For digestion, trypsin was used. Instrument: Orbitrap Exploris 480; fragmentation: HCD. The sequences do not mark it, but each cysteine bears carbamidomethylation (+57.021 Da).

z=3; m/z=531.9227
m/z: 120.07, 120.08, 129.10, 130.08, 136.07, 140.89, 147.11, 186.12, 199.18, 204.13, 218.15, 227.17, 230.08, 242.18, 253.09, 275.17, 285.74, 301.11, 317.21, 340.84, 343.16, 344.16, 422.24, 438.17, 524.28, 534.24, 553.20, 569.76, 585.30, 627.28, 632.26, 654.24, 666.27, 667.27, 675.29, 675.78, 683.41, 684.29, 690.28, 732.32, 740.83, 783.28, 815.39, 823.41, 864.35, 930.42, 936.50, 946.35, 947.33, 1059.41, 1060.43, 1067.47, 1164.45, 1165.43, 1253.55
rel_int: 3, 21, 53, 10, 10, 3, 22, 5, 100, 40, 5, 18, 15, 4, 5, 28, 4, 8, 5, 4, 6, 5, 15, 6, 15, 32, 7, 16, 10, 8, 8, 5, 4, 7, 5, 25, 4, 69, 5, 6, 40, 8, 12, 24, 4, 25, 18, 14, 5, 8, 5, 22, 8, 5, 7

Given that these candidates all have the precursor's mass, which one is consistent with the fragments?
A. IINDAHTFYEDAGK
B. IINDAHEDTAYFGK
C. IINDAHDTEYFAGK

C, i.e. IINDAHDTEYFAGK. Match counts for b and y ions: 12 for A, 12 for B and 15 for C.

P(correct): 99%
Explained peaks: {"199.18": "a2", "684.29": "y12^2+", "129.10": "y1-H2O", "740.83": "y13^2+", "204.13": "y2", "534.24": "y9^2+", "275.17": "y3", "675.78": "y12-NH3^2+", "930.42": "y8", "147.11": "y1", "1067.47": "y9", "120.08": "imm F", "227.17": "b2", "569.76": "y10^2+", "230.08": "internal-ND", "422.24": "y4", "815.39": "y7", "130.08": "y1-NH3", "585.30": "y5", "136.07": "imm Y", "301.11": "internal-NDA", "627.28": "y11^2+", "1253.55": "y11", "343.16": "internal-IND", "732.32": "y13-NH3^2+", "438.17": "internal-NDAH", "186.12": "y2-H2O", "253.09": "internal-HD", "675.29": "y12-H2O^2+"}